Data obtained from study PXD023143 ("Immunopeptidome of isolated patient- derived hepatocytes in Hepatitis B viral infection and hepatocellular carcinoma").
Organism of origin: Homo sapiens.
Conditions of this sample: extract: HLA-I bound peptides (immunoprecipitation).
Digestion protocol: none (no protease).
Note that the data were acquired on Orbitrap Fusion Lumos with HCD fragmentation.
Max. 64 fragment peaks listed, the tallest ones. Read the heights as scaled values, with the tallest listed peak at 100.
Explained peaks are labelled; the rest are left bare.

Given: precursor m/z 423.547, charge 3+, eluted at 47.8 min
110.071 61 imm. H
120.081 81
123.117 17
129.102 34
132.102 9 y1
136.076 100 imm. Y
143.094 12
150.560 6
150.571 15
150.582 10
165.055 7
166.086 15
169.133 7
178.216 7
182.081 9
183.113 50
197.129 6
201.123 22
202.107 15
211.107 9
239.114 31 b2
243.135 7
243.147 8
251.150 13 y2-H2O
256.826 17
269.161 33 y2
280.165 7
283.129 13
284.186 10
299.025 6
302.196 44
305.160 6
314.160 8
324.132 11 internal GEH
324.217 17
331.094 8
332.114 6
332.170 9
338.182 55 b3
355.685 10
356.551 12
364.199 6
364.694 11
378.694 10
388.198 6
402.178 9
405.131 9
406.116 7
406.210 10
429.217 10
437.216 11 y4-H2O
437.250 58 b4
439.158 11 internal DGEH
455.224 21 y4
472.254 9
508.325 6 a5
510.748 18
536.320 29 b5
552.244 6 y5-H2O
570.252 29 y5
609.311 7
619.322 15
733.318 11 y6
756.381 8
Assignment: THVVVYDGEHL - high
Modifications: none | Backbone bonds with an ion: 8 of 10 | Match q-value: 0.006 | Protein match: Thiosulfate sulfurtransferase (TST, Q16762) | Location: 94-104 | Species: Homo sapiens | Precursor neutral mass: 1267.619 Da | Order not shown by the fragments: T1-H2, G8-E9